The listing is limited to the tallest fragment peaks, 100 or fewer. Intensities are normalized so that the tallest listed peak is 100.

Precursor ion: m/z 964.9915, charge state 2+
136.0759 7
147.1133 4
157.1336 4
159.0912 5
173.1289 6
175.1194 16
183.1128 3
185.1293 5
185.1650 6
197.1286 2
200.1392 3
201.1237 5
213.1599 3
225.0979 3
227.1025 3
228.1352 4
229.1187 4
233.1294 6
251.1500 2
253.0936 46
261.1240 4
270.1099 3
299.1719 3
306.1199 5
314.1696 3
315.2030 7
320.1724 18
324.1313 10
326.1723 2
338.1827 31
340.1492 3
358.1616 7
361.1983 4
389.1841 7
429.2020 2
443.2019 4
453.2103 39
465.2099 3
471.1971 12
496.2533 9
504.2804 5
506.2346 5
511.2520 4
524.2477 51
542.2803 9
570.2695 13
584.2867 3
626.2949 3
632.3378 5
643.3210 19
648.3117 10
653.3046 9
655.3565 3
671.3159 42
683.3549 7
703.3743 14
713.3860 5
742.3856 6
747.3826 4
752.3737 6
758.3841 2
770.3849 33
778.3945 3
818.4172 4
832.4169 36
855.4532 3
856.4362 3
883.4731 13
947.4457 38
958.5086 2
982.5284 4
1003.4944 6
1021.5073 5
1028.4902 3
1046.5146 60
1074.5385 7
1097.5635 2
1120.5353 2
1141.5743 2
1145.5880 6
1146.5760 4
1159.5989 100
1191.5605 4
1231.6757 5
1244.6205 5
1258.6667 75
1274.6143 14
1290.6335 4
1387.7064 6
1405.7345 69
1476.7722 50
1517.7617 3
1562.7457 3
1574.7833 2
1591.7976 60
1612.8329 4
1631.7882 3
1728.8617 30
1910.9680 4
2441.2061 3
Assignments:
  1159.5989 y10
  1258.6667 y11
  1405.7345 y12
  1591.7976 y14
  1046.5146 y9
  524.2477 b5
  1476.7722 y13
  253.0936 internal HD
  671.3159 b6
  453.2103 b4
  947.4457 y8
  832.4169 y7
  770.3849 b7
  338.1827 b3
  1728.8617 y15
  643.3210 a6
  320.1724 b3-H2O
  175.1194 y1
  703.3743 y6
  883.4731 b8
  471.1971 internal HDAF
  324.1313 internal HDA
  496.2533 a5
  653.3046 b6-H2O
  752.3737 b7-H2O
  173.1289 a2
  742.3856 a7
  185.1650 internal VI-CO
  632.3378 y5
  504.2804 y4
  201.1237 b2
  506.2346 b5-H2O
  225.0979 internal HD-CO
  213.1599 internal VI
  183.1128 b2-H2O
  1574.7833 y14-NH3
  1097.5635 b10
  251.1500 internal LH
Shortlist:
1. SLHDAFVIVDEAQSLER [0.99]
Formula: C84H133N23O29
Share of listed intensity explained: 77%
Bond coverage: 13 of 16
Species: Streptomyces rimosus
Observed mass: 1927.968 Da
Stretches of unproven order: S1-L2, S14-E16

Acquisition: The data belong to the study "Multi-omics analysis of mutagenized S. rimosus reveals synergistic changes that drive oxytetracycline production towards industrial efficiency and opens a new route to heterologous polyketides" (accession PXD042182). Species of origin: Streptomyces rimosus subsp. rimosus. Sample details: material: cells. The enzyme used for digestion was trypsin. The measurements were made on Q Exactive HF. Fragments with a clear isotope pattern were recalculated as singly charged ions.